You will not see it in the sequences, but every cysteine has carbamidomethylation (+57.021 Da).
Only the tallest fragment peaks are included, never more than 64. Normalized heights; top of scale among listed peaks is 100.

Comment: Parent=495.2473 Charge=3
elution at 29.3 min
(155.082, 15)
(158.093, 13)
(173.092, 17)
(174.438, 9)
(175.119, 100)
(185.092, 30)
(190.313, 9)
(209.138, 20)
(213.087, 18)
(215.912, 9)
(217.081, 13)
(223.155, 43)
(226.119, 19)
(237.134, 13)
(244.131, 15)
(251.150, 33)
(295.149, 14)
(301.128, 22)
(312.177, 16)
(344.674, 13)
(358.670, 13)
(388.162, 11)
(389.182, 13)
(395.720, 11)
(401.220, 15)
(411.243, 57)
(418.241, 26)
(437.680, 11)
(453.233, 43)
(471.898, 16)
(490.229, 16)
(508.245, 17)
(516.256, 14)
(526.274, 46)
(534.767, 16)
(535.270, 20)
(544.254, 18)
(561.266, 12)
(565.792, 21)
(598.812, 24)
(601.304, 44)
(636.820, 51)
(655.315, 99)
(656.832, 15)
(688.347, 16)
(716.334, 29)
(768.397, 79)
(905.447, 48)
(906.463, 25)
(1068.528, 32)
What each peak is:
- y(1), 175.119
- y(2), 312.177
- y(3), 411.243
- y(4), 526.274
- y(5), 655.315
- y(6), 768.397
- y(7), 905.447
- y(7)++, 453.233
- y(8), 1068.528
- y(8)++, 534.767
- y(9)++, 598.812
- b(2), 173.092
- b(6), 716.334
- b(6)++, 358.670
- y(1)-NH3, 158.093
- y(2)-NH3, 295.149
- b(2)-H2O, 155.082
- b(5)-H2O, 561.266
- int VH-CO, 209.138
- int TD, 217.081
- int HI-CO, 223.155
- int VH, 237.134
- int HI, 251.150
- int YH, 301.128
- int DKYH, 544.254
- y(8)++ 13C, 535.270
Proposed peptides:
1. ATDKYHIEDVHR: 99%
Chemical formula: C64H98N20O21 | Calculated monoisotopic mass: 1482.7215 Da | Precursor error: -1.0 ppm | Backbone bonds with an ion: 10 of 11 | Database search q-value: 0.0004 | From protein: Dihydroxy-acid dehydratase (ilvD, Q1LEH9) | Protein positions: 320-331 | Protein's organism: Cupriavidus metallidurans | Measured neutral mass: 1482.720 Da | Specificity: one end was not made by the enzyme

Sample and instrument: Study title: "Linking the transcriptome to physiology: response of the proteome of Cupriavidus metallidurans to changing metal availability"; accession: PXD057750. Derived from Cupriavidus metallidurans CH34. Proteins were subjected to digestion with trypsin. Which instrument and fragmentation? Orbitrap Exploris 480 and HCD.